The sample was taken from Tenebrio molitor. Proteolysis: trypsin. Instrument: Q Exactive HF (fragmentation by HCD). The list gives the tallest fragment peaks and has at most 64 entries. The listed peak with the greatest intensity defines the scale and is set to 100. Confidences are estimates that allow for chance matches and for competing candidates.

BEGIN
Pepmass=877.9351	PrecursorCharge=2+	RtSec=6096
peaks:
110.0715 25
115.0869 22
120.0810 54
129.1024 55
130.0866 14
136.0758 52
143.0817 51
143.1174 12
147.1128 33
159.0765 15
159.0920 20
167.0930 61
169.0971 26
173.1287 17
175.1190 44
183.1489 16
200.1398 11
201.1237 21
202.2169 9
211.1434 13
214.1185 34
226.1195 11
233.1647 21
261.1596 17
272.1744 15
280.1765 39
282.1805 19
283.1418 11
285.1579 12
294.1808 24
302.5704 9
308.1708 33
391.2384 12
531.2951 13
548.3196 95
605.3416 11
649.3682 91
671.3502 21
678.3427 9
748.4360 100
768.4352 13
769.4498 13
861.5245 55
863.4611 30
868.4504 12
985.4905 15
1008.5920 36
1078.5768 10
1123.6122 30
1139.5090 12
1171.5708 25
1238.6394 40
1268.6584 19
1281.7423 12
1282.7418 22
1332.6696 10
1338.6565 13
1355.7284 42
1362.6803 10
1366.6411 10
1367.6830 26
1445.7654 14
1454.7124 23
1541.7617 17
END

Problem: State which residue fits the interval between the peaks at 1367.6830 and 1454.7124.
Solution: A gap of 87.0294 fits serine (S), residue mass 87.0320.

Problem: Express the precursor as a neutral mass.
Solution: Neutral mass = 2 × (m/z − 1.00728) = 1753.856 Da.

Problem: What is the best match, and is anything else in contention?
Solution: AAASSEDDFIVTPYLR [99%]

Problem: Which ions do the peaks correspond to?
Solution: [(175.1190, "y1"), (548.3196, "y4"), (649.3682, "y5"), (748.4360, "y6"), (861.5245, "y7"), (1008.5920, "y8"), (1123.6122, "y9"), (1238.6394, "y10"), (1367.6830, "y11"), (1454.7124, "y12"), (1541.7617, "y13"), (143.0817, "b2"), (214.1185, "b3"), (531.2951, "y4-NH3"), (283.1418, "b4-H2O"), (115.0869, "a2"), (159.0765, "AS internal"), (173.1287, "VT-CO internal"), (201.1237, "VT internal"), (233.1647, "FI-CO internal"), (261.1596, "FI internal"), (120.0810, "immonium F"), (136.0758, "immonium Y")]

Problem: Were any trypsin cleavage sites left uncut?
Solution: No site was missed.

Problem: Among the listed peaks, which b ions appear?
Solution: b2 and b3.

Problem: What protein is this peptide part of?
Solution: Sterol carrier protein 2 (GEV33_005978, A0A8J6HNJ2), residues 1668 to 1683.